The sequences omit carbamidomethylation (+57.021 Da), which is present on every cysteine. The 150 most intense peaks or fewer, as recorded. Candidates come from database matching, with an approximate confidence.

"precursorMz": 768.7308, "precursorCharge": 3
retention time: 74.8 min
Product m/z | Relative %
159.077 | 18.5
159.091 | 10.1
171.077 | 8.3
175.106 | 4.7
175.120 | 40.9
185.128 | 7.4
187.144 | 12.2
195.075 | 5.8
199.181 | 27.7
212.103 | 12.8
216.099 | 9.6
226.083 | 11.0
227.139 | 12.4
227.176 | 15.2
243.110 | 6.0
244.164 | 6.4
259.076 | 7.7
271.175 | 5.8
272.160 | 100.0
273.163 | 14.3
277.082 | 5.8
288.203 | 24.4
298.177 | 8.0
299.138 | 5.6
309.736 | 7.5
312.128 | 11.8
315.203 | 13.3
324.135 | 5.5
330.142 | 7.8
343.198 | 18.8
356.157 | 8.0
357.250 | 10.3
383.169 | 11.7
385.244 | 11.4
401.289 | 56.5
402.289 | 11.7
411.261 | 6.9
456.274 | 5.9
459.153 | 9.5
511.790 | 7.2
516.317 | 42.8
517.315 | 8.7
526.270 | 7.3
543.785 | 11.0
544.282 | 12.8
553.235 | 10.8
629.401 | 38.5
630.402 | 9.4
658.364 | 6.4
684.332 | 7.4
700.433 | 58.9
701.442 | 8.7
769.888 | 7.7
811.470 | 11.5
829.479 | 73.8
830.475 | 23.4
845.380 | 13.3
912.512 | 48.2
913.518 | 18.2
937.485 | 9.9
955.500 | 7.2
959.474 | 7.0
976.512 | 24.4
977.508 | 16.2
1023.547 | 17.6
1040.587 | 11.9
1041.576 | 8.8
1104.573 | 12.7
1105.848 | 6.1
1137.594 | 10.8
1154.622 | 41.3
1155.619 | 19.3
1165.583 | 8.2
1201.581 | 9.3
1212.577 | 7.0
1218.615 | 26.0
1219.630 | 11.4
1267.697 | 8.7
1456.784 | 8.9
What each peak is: 159.077 is b2, 175.120 is y1, 185.128 is int. IA, 199.181 is int. LI-CO, 216.099 is int. AGS, 227.176 is int. LI, 243.110 is int. NQ, 244.164 is a3, 271.175 is y2-NH3, 272.160 is b3, 273.163 is b3 isotope, 288.203 is y2, 315.203 is y5++, 357.250 is a4, 385.244 is b4, 401.289 is y3, 402.289 is y3 isotope, 516.317 is y4, 543.785 is y9-H2O++, 544.282 is y9-NH3++, 629.401 is y5, 630.402 is y5 isotope, 700.433 is y6, 701.442 is y6 isotope, 811.470 is y7-H2O, 829.479 is y7, 830.475 is y7 isotope, 912.512 is y8-CH4SO, 913.518 is y8-CH4SO isotope, 959.474 is y8-NH3, 976.512 is y8, 977.508 is y8 isotope, 1104.573 is y9, 1154.622 is y10-CH4SO, 1155.619 is y10-CH4SO isotope, 1201.581 is y10-NH3, 1218.615 is y10, 1267.697 is y11-CH4SO
Proposed sequence: TGLIAGSGGASTLNQM[Oxidation]EALDILR [0.99]
Monoisotopic mass: 2303.1791 Da
Precursor error: -3.7 ppm
Bond coverage: 13 of 22
Residues whose order the peaks leave open: T1-G2, A5-L13

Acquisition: The digestion used trypsin. Precursors were fragmented using HCD; instrument: Q Exactive.